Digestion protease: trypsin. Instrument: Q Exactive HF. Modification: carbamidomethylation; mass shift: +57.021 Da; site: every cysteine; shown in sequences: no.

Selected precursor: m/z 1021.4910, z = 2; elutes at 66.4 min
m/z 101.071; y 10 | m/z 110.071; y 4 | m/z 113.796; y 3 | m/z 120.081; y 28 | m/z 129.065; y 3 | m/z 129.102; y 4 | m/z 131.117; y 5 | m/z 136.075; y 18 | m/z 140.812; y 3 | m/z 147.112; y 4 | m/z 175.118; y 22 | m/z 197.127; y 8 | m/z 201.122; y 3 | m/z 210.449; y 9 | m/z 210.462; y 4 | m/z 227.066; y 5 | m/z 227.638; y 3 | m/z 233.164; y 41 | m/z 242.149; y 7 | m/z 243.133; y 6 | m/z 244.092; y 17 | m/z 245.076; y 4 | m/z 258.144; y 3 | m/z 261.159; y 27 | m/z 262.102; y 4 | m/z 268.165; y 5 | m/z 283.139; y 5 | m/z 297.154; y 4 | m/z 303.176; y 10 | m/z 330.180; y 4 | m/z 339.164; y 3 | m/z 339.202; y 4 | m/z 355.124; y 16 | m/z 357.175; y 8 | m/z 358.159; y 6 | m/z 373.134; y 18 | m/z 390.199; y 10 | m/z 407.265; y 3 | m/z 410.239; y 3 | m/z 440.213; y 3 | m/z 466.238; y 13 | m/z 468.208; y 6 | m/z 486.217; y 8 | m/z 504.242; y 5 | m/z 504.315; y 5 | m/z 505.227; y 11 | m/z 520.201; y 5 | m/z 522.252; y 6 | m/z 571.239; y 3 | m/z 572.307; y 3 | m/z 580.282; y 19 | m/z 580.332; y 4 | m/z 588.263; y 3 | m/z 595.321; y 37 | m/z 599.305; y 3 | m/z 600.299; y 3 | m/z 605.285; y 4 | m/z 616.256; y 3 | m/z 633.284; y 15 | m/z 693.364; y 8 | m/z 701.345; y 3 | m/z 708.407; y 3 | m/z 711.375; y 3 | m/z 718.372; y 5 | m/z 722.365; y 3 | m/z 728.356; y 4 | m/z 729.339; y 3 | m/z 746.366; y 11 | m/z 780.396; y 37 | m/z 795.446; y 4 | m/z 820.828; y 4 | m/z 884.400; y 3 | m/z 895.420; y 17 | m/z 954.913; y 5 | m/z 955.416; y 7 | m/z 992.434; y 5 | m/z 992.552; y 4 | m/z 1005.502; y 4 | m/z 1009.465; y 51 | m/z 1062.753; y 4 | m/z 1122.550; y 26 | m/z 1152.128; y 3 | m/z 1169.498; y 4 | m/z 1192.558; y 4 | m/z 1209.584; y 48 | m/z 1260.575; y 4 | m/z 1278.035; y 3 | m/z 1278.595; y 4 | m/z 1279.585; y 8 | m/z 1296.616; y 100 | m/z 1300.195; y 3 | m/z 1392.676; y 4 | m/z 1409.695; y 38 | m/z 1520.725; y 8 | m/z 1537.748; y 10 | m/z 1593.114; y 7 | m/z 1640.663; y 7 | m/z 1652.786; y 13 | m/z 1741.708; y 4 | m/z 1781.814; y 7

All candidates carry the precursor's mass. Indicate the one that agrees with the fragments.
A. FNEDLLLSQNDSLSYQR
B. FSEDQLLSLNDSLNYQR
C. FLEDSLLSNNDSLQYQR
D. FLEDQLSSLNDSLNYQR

FLEDQLSSLNDSLNYQR, choice D. Tally of matched b and y ions: 3 for A, 12 for B, 9 for C and 21 for D.

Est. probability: 0.99
Fragment annotation:
101.07,immonium Q
120.08,immonium F
136.08,immonium Y
175.12,y1
201.12,internal LS
227.07,internal ED-H2O
233.16,a2
242.15,internal QL
243.13,internal LE
244.09,internal DQ
245.08,internal ED
261.16,b2
303.18,y2
355.12,internal EDQ-H2O
357.18,internal DQL
358.16,internal LED
373.13,internal EDQ
390.20,b3
466.24,y3
486.22,internal LEDQ
505.23,b4
580.28,y4
605.29,y10^2
616.26,b5-NH3
633.28,b5
693.36,y5
718.37,a6
728.36,b6-H2O
729.34,b6-NH3
746.37,b6
780.40,y6
895.42,y7
992.43,y8-NH3
1009.47,y8
1122.55,y9
1192.56,y10-NH3
1209.58,y10
1278.60,y11-H2O
1279.59,y11-NH3
1296.62,y11
1392.68,y12-NH3
1409.70,y12
1520.73,y13-NH3
1537.75,y13
1652.79,y14
1781.81,y15